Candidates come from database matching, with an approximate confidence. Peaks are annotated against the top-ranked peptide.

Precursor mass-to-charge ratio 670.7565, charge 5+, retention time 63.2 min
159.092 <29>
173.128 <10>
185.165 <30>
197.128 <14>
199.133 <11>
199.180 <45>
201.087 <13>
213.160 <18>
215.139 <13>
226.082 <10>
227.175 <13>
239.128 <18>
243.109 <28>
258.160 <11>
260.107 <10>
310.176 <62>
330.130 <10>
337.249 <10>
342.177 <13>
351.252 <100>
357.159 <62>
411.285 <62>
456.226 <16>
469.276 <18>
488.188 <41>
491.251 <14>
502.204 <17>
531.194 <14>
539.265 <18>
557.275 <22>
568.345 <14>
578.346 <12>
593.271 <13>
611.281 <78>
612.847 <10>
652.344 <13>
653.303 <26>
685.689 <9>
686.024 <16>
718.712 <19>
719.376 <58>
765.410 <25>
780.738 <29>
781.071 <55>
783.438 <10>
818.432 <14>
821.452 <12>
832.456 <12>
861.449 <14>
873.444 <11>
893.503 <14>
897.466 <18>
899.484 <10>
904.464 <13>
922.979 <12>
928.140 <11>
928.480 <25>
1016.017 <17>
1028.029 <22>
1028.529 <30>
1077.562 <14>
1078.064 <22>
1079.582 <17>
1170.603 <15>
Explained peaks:
imm W: 159.092
a2: 199.180
b2: 227.175
y2: 310.176
int AEE: 330.130
int NQV: 342.177
b4: 469.276
b5: 568.345
y17+++: 685.689
y17+++ 13C: 686.024
y18+++: 718.712
y7: 765.410
y19+++: 780.738
y19+++ 13C: 781.071
y20+++: 818.432
y21+++: 861.449
y8: 893.503
b8: 897.466
y22+++: 904.464
y23+++: 928.140
y23+++ 13C: 928.480
y17++: 1028.029
y17++ 13C: 1028.529
y18++: 1077.562
y18++ 13C: 1078.064
y9: 1079.582
y19++: 1170.603
Likeliest peptide: LINQVAEEIWVC(cam)EKETVTKWKGGILDYK (high, 90%)
Chemical formula: C153H241N37O45S | Bonds covered: 13 of 27 | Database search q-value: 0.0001 | Measured neutral mass: 3348.746 Da | Order not fixed by the main ion series: N3-Q4, C12-K19, G22-D26, Y27-K28

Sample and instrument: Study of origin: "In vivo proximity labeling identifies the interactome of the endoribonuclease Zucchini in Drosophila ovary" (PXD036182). Species of origin: Drosophila melanogaster. Sample conditions: material: ovary; genotype: transgenic Zucchini-TurboID; treatment: bait: Zucchini-TurboID; extract: streptavidin-enriched biotinylated peptides. The digesting enzyme was trypsin. The fragmentation method was HCD, and the measurements were made on Orbitrap Eclipse.